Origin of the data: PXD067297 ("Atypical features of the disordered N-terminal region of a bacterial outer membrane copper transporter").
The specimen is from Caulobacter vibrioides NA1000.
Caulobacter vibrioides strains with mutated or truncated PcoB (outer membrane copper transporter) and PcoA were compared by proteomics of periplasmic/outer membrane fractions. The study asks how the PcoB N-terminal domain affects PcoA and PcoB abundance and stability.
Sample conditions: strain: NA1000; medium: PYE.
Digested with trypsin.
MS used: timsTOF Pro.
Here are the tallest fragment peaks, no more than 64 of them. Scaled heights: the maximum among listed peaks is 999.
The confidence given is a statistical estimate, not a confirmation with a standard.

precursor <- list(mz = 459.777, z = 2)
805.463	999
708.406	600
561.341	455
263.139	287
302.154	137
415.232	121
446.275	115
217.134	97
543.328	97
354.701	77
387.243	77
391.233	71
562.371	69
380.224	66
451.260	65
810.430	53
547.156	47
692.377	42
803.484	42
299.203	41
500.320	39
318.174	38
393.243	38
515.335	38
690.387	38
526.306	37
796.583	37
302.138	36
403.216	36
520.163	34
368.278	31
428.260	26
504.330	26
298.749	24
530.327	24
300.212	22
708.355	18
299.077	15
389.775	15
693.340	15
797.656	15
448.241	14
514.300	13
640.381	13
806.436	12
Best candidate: LPFGLKPF - very high, 99%
PTMs: none | Theoretical neutral mass: 917.5375 Da | Share of listed intensity explained: 67% | Cleavages seen: 6 of 7 | Protein match: Sphingosine kinase/diacylglycerol kinase-related protein (CCNA_01218, A0A0H3C600) | Order not fixed by the main ion series: P7-F8
Peak annotations:
| m/z | ion |
|---|---|
| 805.463 | y7+ |
| 708.406 | y6+ |
| 561.341 | y5+ |
| 263.139 | y2+ |
| 415.232 | b4+ |
| 446.275 | internal FGLK |
| 543.328 | internal PFGLK |
| 391.233 | y3+ |
| 451.260 | prec-NH3++ |
| 640.381 | internal PFGLKP |